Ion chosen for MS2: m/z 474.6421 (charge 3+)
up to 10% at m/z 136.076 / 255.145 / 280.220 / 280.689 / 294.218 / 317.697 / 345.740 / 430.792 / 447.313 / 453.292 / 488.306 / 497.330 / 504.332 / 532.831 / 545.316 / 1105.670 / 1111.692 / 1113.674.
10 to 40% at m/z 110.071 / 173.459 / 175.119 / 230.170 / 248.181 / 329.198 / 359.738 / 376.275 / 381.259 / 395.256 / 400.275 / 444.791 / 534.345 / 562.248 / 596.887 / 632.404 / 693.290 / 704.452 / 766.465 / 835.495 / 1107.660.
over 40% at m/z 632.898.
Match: [+229.1629]-K[+229.1629]MAVSAK[+229.1629]
Chance of being right: 99%
Alternative assignments: n/a
PTMs: a TMT 6/10/11-plex tag on the N-terminus, a TMT 6/10/11-plex tag on K1 and a TMT 6/10/11-plex tag on K7 | Calculated mass: 1420.9044 Da | Matched intensity: 32% | Protein match: Cytosol aminopeptidase (LAP3, P28838) | Protein positions: 170-176 | Protein's organism: Homo sapiens | Measured neutral mass: 1420.904 Da
Peak assignments:
- 376.275: y1
- 447.313: y2
- 534.345: y3
- 704.452: y5
- 835.495: y6
- 294.218: b1 2+
- 359.738: b2 2+
- 395.256: b3 2+
- 444.791: b4 2+
- 488.306: b5 2+
- 230.170: tag ion

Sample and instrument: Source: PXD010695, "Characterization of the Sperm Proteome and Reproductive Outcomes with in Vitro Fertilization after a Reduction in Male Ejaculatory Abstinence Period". organism=Homo sapiens. Experimental condition: material: sperm from semen; clinical group: normal. The sample was digested using trypsin. The peptide ions were fragmented by HCD; the mass spectrometer was Orbitrap Fusion.